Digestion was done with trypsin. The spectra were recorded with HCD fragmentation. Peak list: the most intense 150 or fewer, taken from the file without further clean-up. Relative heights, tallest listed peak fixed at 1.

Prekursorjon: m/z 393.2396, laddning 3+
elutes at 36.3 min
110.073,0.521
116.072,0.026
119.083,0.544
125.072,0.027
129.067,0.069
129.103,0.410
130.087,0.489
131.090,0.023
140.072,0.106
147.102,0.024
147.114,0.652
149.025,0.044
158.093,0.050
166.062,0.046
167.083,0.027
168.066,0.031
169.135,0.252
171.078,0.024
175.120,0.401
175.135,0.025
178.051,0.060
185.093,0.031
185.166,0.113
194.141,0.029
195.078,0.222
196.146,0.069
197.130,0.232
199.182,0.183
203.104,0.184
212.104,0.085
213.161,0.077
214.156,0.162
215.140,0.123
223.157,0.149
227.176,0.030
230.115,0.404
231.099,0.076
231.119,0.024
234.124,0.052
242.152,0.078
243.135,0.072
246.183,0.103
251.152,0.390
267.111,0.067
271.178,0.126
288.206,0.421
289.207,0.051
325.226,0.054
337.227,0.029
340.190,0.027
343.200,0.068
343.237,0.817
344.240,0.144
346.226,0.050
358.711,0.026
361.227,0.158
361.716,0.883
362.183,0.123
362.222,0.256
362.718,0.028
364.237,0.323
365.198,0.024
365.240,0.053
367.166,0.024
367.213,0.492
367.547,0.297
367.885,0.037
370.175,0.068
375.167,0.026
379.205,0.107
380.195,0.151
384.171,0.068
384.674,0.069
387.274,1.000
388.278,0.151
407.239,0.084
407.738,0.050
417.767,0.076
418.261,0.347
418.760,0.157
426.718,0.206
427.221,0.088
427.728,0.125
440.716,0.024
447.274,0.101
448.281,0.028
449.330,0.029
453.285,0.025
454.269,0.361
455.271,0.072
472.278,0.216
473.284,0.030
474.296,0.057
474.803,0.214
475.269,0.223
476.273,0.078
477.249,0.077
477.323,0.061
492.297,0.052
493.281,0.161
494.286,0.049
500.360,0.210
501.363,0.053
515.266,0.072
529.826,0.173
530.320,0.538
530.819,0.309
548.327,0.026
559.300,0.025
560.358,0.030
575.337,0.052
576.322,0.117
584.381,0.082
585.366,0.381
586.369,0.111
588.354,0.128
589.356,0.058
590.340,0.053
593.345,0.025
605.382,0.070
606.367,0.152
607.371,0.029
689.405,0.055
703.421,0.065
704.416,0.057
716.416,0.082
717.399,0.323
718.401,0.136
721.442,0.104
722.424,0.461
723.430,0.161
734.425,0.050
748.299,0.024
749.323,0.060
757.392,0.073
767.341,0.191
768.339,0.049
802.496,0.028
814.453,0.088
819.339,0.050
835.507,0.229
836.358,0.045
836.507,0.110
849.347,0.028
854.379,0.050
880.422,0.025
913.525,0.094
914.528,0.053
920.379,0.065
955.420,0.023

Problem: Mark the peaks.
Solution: 110.073 immonium H; 129.103 y1-H2O; 130.087 y1-NH3; 131.090 y1-NH3 13C; 147.114 y1; 212.104 b2-H2O; 230.115 b2; 231.119 b2 13C; 246.183 y2; 325.226 y3-H2O; 340.190 internal IQ(deam)P; 343.200 b3; 343.237 y3; 344.240 y3 13C; 361.716 y6++; 364.237 internal ILH; 365.240 internal ILH 13C; 380.195 internal HIQ(deam); 418.261 y7++; 418.760 y7++ 13C; 454.269 y4-H2O; 455.271 y4-H2O 13C; 472.278 y4; 473.284 y4 13C; 474.803 y8++; 477.249 internal HIQ(deam)P; 477.323 internal ILHI; 492.297 internal QILH; 493.281 internal LHIQ(deam); 494.286 internal LHIQ(deam) 13C; 530.320 y9-NH3++; 530.819 y9-NH3++ 13C; 575.337 b5-H2O; 576.322 b5-NH3; 585.366 y5; 586.369 y5 13C; 589.356 precursor++; 593.345 b5; 689.405 b6-NH3; 722.424 y6; 723.430 y6 13C; 835.507 y7; 836.507 y7 13C

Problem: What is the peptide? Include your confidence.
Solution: TQILHIQ(deam)PVK
ID confidence: 99%

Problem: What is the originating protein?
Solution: tRNA wybutosine-synthesizing protein 2 homolog (TRMT12, Q53H54), residues 417 to 426.

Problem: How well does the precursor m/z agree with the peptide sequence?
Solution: By calculation the m/z is 393.2362, which means an error of +8.7 ppm.

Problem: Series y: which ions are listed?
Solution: y1, y2, y3, y4, y5, y6, y7 and y8.